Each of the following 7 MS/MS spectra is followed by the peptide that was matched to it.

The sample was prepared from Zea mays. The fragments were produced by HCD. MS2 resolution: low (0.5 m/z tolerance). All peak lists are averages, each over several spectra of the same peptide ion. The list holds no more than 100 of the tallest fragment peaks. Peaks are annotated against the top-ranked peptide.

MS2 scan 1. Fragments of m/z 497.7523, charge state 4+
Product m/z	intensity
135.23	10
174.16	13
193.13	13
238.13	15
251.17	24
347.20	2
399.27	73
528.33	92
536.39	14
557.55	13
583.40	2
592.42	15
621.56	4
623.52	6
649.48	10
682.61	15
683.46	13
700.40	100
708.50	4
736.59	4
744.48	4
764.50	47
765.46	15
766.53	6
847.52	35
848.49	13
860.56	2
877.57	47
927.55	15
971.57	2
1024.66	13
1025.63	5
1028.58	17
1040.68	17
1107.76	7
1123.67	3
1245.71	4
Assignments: y6 = 700.40; y4 = 528.33; y3 = 399.27; y7 = 847.52; b9 = 1028.58; y7 isotope = 848.49; y11++ = 623.52; y11 = 1245.71; b10-H2O = 1123.67; b8 = 971.57
Ranking:
* TYDLLHLDGLFTAESHR: probable, 90%
Calculated monoisotopic mass: 1986.9799 Da
Cleavages seen: 7 of 16

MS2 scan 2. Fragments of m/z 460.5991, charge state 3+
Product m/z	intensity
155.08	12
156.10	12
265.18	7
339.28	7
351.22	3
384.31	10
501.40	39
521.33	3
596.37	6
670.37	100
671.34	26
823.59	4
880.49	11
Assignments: b7 = 670.37; b7 isotope = 671.34; b9 = 880.49; y5-NH3 = 596.37
Ranking:
* SHIGSMGPIVIIR: probable, 90%
Calculated monoisotopic mass: 1378.7755 Da
Cleavages seen: 2 of 12

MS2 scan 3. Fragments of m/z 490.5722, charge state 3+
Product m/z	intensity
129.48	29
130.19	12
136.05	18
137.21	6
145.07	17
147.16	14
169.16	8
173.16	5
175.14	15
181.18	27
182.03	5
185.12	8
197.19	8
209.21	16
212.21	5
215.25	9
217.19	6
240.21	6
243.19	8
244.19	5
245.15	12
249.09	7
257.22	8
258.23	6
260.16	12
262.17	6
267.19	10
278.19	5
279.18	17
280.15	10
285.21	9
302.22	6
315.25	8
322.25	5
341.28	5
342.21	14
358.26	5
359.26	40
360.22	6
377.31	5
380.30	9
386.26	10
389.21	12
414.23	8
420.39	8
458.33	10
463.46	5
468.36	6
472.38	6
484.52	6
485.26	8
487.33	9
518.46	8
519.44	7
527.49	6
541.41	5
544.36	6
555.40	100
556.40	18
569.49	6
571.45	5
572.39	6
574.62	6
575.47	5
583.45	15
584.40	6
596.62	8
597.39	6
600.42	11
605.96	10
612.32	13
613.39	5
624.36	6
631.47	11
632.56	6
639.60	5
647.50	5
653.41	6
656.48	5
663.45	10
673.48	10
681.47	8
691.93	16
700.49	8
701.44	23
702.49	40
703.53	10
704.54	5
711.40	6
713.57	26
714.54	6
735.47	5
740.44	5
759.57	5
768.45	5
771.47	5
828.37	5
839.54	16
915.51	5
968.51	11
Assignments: y5 = 555.40; y3 = 359.26; y6 = 702.49; b2 = 145.07; y7 = 839.54; y12++ = 691.93; y1 = 175.14; y3-NH3 = 342.21; y2-NH3 = 245.15; b3 = 260.16; b4 = 389.21; b6 = 631.47; y8 = 968.51; y10++ = 605.96; y11++ = 663.45; y6 isotope = 703.53; y4 = 458.33; y7++ = 420.39; y2 = 262.17; y3 isotope = 360.22; b8 = 915.51; b7 = 768.45; y9++ = 541.41; y3-H2O = 341.28
Ranking:
* SGDEIEHFPVPSR: confident, 99%
Calculated monoisotopic mass: 1468.6947 Da
Cleavages seen: 12 of 12

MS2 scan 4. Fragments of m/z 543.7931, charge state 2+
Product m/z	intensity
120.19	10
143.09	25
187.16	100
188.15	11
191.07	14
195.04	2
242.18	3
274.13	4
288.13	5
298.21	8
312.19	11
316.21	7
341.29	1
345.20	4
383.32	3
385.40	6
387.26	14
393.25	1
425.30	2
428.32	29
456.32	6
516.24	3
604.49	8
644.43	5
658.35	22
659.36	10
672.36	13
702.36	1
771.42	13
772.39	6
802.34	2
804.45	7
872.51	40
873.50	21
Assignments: a2 = 187.16; y8 = 872.51; y4 = 428.32; y6 = 658.35; y8 isotope = 873.50; y7 = 771.42; y3-NH3 = 312.19; b6 = 659.36; b3-H2O = 298.21; b3 = 316.21; y7 isotope = 772.39; a3 = 288.13; a5 = 516.24
Ranking:
* TITLDDVPGR: probable, 90%
Calculated monoisotopic mass: 1085.5717 Da
Cleavages seen: 4 of 9

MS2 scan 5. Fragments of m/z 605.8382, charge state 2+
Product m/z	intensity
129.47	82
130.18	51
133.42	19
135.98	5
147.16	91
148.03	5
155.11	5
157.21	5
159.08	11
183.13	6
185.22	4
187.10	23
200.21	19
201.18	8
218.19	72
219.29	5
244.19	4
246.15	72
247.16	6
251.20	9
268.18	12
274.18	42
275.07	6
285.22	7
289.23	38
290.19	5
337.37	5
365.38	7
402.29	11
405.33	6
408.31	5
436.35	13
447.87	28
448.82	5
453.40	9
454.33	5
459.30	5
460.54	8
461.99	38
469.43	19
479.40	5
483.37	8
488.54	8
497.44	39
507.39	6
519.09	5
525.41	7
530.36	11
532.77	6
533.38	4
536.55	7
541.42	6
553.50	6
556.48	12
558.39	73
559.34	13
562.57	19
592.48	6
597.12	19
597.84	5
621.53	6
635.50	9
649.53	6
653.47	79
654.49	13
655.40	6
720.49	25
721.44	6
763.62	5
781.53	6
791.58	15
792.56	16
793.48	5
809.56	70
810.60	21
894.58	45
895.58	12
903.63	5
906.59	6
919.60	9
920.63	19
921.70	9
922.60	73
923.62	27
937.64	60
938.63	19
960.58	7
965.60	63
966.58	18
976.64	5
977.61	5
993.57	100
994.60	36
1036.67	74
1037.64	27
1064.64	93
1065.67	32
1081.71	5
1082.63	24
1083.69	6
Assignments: b9 = 993.57; b10 = 1064.64; y1 = 147.16; y7 = 653.47; b8 = 922.60; b4 = 558.39; y2 = 218.19; a2 = 246.15; y8 = 809.56; y9 = 937.64; y1-NH3 = 130.18; b2 = 274.18; b9++ = 497.44; b8++ = 461.99; y3 = 289.23; b9 isotope = 994.60; b10 isotope = 1065.67; b8 isotope = 923.62; y8 isotope = 810.60; y10++ = 562.57; y2-H2O = 200.21; y9-NH3 = 920.63; precursor-H2O++ = 597.12; y9++ = 469.43; y9 isotope = 938.63; y8-NH3 = 792.56; y8-H2O or b7-H2O = 791.58; b4 isotope = 559.34; y7 isotope = 654.49; y6 = 556.48; a4 = 530.36; W immonium = 159.08; b3 or y4 = 402.29; y9-NH3 isotope = 921.70; y9-H2O = 919.60; b5 = 655.40; b4-NH3 = 541.42; y5 = 459.30; y8-NH3 isotope = 793.48; b9-NH3 = 976.64
Ranking:
* SWQRPPGLAAK: confident, 99%
Calculated monoisotopic mass: 1209.6618 Da
Cleavages seen: 9 of 10

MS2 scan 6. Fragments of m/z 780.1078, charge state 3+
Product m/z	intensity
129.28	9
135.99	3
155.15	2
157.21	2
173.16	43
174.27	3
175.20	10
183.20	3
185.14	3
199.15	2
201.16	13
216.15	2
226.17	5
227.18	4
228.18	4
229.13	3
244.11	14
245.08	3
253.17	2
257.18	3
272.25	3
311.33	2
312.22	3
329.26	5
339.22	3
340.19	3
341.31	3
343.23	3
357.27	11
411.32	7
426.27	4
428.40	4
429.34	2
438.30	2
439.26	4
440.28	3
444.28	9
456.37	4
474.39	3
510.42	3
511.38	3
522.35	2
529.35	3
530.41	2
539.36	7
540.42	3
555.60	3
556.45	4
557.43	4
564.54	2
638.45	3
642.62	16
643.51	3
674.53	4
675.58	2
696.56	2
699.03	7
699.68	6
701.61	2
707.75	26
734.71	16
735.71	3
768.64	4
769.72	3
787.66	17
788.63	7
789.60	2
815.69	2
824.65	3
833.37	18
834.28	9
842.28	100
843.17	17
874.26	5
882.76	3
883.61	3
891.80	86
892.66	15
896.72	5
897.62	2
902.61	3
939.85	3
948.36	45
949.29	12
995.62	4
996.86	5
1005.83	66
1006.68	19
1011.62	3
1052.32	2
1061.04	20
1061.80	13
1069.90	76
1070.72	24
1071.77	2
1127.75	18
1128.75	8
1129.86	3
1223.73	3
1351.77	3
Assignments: y15++ = 842.28; y16++ = 891.80; y19++ = 1069.90; y18++ = 1005.83; y17++ = 948.36; a2 = 173.16; y19-H2O+++ or y19-NH3+++ = 707.75; b15++ or y15-H2O++ = 833.37; y10 = 1127.75; y7 = 787.66; y13++ = 734.71; y11++ = 642.62; b2 = 201.16; y1 = 175.20; b4 = 444.28; y10 isotope = 1128.75; y12++ = 699.03; y7 isotope = 788.63; b5-H2O = 539.36; b3 = 329.26; b4-H2O = 426.27; b5 = 557.43; y6 = 674.53; y4-H2O = 456.37; b3-NH3 = 312.22; y8 = 902.61; b2-H2O = 183.20; b6-H2O = 638.45; y4 = 474.39; y2-NH3 = 257.18; y10++ = 564.54; y1-H2O = 157.21; y6 isotope = 675.58
Ranking:
* TVQDLVQSALRPQDLTVTVVR: confident, 99%
Calculated monoisotopic mass: 2337.3016 Da
Cleavages seen: 14 of 20

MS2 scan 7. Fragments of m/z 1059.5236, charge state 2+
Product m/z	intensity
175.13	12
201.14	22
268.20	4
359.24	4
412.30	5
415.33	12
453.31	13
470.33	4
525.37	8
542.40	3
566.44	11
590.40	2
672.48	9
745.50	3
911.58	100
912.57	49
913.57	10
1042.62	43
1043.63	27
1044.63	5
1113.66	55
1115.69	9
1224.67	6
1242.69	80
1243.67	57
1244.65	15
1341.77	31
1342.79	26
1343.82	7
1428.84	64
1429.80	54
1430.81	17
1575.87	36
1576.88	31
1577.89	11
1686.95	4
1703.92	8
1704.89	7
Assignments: y7 = 911.58; y10 = 1242.69; y12 = 1428.84; y10 isotope = 1243.67; y9 = 1113.66; y12 isotope = 1429.80; y7 isotope = 912.57; y8 = 1042.62; y13 = 1575.87; y13 isotope = 1576.88; y11 = 1341.77; y8 isotope = 1043.63; y11 isotope = 1342.79; y3 = 453.31; b4 = 415.33; y1 = 175.13; y4 = 566.44; b6-H2O = 672.48; y14 = 1703.92; b5-H2O = 525.37; y14 isotope = 1704.89; y10-H2O = 1224.67; y14-NH3 = 1686.95; b3-H2O = 268.20
Ranking:
* TIAEQFSVEAMPTFLFMR: confident, 99%
Calculated monoisotopic mass: 2117.0326 Da
Cleavages seen: 11 of 17